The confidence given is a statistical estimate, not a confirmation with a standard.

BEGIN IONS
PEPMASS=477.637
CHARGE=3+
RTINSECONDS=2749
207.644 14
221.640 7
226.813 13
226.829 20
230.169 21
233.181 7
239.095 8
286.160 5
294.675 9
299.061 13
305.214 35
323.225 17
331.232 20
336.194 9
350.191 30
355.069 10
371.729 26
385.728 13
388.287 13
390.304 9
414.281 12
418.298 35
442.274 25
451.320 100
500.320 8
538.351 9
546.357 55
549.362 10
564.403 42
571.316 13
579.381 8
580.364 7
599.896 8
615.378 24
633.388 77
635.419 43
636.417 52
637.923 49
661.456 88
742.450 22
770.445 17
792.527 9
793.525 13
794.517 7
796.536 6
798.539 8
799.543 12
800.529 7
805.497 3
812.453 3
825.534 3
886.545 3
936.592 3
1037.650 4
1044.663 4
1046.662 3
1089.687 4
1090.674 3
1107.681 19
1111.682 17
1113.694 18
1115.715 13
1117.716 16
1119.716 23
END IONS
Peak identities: 451.32 is y1, 564.40 is y2, 661.46 is y3, 331.23 is y3++, 418.30 is b1, 546.36 is b2, 633.39 is b3, 770.45 is b4, 385.73 is b4++, 615.38 is b3-H2O, 390.30 is a1, 742.45 is a4, 305.21 is intact tag
Best candidate: [TMTpro]-LQSHPLK[TMTpro] - 99%
PTMs: a TMTpro tag on the N-terminus and a TMTpro tag on K7 | Formula: C53[13C]14H113N13[15N]4O16 | Bond coverage: 6 of 6 | Observed mass: 1429.889 Da

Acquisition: Enzyme: trypsin. MS instrument: Orbitrap Fusion Lumos.